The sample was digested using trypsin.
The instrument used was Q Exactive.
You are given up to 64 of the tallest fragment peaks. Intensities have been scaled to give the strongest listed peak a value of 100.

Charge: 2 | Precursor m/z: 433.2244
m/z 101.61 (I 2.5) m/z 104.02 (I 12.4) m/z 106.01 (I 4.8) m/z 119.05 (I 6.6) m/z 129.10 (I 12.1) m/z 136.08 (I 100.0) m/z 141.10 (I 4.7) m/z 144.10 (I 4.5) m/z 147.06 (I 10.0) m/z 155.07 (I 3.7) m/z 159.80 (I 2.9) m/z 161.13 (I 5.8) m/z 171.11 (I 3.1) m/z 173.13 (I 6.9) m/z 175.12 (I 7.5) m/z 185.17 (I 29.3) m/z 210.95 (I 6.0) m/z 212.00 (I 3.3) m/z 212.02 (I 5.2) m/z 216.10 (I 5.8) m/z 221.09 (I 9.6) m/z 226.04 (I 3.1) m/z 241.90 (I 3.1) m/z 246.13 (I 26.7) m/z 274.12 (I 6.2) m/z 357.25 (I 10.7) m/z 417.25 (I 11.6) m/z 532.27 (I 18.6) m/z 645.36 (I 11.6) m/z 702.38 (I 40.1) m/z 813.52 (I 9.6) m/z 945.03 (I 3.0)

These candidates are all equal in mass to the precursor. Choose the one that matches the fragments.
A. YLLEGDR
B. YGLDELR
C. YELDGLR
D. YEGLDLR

B = YGLDELR.

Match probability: 99%
Fragment matches:
imm(Y): 136.08
internal GL: 171.11
y(1): 175.12
b(2): 221.09
y(3): 417.25
y(4): 532.27
y(5): 645.36
y(6): 702.38